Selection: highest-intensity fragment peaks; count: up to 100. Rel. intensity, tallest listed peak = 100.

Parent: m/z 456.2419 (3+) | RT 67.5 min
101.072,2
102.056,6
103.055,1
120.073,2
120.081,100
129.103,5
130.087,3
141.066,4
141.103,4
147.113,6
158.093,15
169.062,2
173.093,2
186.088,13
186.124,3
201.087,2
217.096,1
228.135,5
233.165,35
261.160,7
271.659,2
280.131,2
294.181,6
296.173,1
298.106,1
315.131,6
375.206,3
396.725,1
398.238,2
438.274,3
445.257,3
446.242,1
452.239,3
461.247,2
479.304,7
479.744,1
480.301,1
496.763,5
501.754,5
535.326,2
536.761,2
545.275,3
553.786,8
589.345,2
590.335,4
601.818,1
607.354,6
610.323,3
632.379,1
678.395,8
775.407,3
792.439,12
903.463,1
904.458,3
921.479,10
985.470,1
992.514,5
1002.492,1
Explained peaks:
101.072 → Q immonium
102.056 → E immonium
120.081 → F immonium
129.103 → y1-H2O
130.087 → y1-NH3
147.113 → y1
158.093 → internal NA-CO
173.093 → internal AE-CO
186.088 → internal NA
201.087 → internal AE
228.135 → internal LN
233.165 → a2
261.160 → b2
294.181 → y2
315.131 → internal NAE
375.206 → b3
396.725 → y6^2+
446.242 → b4
452.239 → y7-H2O^2+
461.247 → y7^2+
479.304 → y3
496.763 → y8^2+
545.275 → y9-NH3^2+
553.786 → y9^2+
589.345 → y4-H2O
590.335 → y4-NH3
601.818 → y10-NH3^2+
607.354 → y4
610.323 → y10^2+
678.395 → y5
775.407 → y6-NH3
792.439 → y6
903.463 → y7-H2O
904.458 → y7-NH3
921.479 → y7
992.514 → y8
Possible peptides:
1) FLNAENAQK(+57.02)FK (more likely than not)
2) FINAENAQK(+57.02)FK (less likely)

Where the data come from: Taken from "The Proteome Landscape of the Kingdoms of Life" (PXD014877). Conditions of this sample: organism: Gallus gallus; fraction: high-pH fraction 7. Proteins were proteolysed with trypsin. Precursors were fragmented using HCD; instrument: Q Exactive.